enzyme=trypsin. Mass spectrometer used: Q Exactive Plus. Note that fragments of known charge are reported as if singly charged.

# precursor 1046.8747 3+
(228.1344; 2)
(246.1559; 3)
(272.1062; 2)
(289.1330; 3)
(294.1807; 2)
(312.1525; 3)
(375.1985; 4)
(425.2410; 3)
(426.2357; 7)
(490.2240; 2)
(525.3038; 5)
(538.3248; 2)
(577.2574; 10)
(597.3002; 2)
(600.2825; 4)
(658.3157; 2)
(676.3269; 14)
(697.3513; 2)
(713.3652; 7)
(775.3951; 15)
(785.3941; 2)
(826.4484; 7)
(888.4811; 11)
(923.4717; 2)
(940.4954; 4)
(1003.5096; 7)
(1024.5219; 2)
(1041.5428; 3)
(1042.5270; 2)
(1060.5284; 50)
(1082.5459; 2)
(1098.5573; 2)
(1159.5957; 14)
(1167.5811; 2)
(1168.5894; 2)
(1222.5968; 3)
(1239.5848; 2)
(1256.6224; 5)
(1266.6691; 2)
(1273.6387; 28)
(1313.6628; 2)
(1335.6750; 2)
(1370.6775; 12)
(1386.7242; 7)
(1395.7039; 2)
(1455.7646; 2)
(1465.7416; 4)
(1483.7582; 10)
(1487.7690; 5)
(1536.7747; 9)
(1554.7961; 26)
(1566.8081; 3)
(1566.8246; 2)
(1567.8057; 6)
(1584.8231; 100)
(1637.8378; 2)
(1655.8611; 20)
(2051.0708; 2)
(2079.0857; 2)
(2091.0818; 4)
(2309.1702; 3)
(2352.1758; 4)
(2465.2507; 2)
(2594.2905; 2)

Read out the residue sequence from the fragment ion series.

For the precursor at m/z 1046.8747 in charge state 3+, the neutral mass is 3137.602 Da.

The y series goes from the C-terminus, and its starting value is water plus a proton (19.018):
y2 246.1559: +227.1381 = perhaps A + R, or L/I + N, or Q + V (order unknown)
y3 375.1985: +129.0426 = E
y4 490.2240: +115.0255 = D
y5 577.2574: +87.0334 = S
y6 676.3269: +99.0695 = V
y7 775.3951: +99.0682 = V
y8 888.4811: +113.0860 = L/I
y9 1003.5096: +115.0285 = D
y10 1060.5284: +57.0188 = G
y11 1159.5957: +99.0673 = V
y12 1273.6387: +114.0430 = N
y13 1386.7242: +113.0855 = L/I
y14 1487.7690: +101.0448 = T
y15 1584.8231: +97.0541 = P
y16 1655.8611: +71.0380 = A
Gap from the last y ion to MH+: 1482.75 = an unassigned stretch

b series, read from the N-terminus, starting from a proton (1.007):
b2 289.1330: +288.1257 = perhaps C(+57.02) + K (order unknown)
b(n) 600.2825: +311.1495 = an unassigned stretch
b(n) 713.3652: +113.0827 = L/I
b(n) 826.4484: +113.0832 = L/I
b(n) 940.4954: +114.0470 = N
b(n) 1041.5428: +101.0474 = T
b(n) 1098.5573: +57.0145 = G
b(n) 1256.6224: +158.0651 = perhaps A + S, or G + T (order unknown)
b(n) 1313.6628: +57.0404 = G
b(n) 1370.6775: +57.0147 = G
b(n) 1483.7582: +113.0807 = L/I
b(n) 1554.7961: +71.0379 = A
b(n) 2079.0857: +524.2896 = an unassigned stretch

From these steps alone: [gap 288.1257][gap 311.1495]LLNTG[gap 158.0651]GGLAPTLNVGDLVVSDE[gap 227.1381]. Leu and Ile weigh the same, so both are written L.

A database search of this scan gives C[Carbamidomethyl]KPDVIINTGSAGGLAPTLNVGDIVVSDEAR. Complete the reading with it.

288.1257 = C[Carbamidomethyl]K (calculated 288.126)
311.1495 = PDV (calculated 311.148)
158.0651 = SA (calculated 158.069)
227.1381 = AR (calculated 227.138)
Peptide mass: 3137.603 Da (calculated).

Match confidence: high, 98%
What each peak is:
internal IN: 228.1344
y2: 246.1559
b2-NH3: 272.1062
b2: 289.1330
y3: 375.1985
internal PDVI: 425.2410
internal PTLN: 426.2357
y4: 490.2240
internal PTLNV: 525.3038
internal PDVII: 538.3248
y5: 577.2574
b5: 600.2825
y6-H2O: 658.3157
y6: 676.3269
b6: 713.3652
y7: 775.3951
b7: 826.4484
y8: 888.4811
b8-NH3: 923.4717
b8: 940.4954
y9: 1003.5096
b9-NH3: 1024.5219
b9: 1041.5428
y10: 1060.5284
b10: 1098.5573
y11: 1159.5957
b11-H2O: 1167.5811
b11-H2O+i: 1168.5894
b12: 1256.6224
y12: 1273.6387
b13: 1313.6628
b14: 1370.6775
y13: 1386.7242
a15: 1455.7646
b15-H2O: 1465.7416
b15: 1483.7582
y14: 1487.7690
b16-H2O: 1536.7747
b16: 1554.7961
y15-H2O: 1566.8081
y15-NH3: 1567.8057
y15: 1584.8231
y16-H2O: 1637.8378
y16: 1655.8611
b21: 2079.0857